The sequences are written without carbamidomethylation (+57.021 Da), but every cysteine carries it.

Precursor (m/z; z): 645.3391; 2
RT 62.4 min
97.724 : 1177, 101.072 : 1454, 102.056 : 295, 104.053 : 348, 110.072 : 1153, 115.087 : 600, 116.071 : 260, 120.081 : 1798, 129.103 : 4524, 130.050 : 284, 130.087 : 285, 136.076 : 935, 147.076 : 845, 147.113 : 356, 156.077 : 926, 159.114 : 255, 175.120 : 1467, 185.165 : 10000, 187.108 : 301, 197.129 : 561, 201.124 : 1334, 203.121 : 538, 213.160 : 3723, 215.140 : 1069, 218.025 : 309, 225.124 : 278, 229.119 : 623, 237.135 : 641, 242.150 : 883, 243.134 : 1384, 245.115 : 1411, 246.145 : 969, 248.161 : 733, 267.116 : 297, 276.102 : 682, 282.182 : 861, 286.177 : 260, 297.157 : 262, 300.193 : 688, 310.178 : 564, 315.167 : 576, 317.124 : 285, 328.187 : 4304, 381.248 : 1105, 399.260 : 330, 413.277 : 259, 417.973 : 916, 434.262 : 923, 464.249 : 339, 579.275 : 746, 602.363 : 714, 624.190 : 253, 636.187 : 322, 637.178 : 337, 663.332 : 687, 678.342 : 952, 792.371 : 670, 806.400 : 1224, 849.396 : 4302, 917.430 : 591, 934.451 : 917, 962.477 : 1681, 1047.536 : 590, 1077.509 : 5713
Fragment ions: 102.056 [immonium E], 129.103 [y1-H2O], 130.087 [y1-NH3], 147.113 [y1], 159.114 [int SV-CO], 185.165 [a2], 187.108 [int SV], 201.124 [int VT], 213.160 [b2], 229.119 [int DL], 248.161 [y2], 300.193 [a3], 310.178 [b3-H2O], 328.187 [b3], 434.262 [y4], 663.332 [y6], 792.371 [y7], 849.396 [y8], 962.477 [y9], 1077.509 [y10]
Sequences that fit:
1. LVDLGENDSVTK - very strong
Chemical formula: C54H92N14O22
Precursor error: +9.8 ppm
Backbone bonds with an ion: 8 of 11
Neutral mass: 1288.664 Da
Order not fixed by the main ion series: L1-V2, N7-D8, S9-V10

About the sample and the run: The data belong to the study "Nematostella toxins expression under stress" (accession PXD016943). Organism of origin: Nematostella vectensis. The study asks how abiotic stress affects venom (toxin) production in the sea anemone Nematostella vectensis from populations along a latitudinal cline. For proteomics, female polyps from a Massachusetts and a North Carolina population were exposed to a combined stress (heat, salinity, UV) or kept at control conditions, and their proteomes were compared by label-free quantification, with control and stress samples run in pairs and technical triplicates. Digestion of the proteins employed trypsin. Instrument and fragmentation method: Q Exactive, HCD.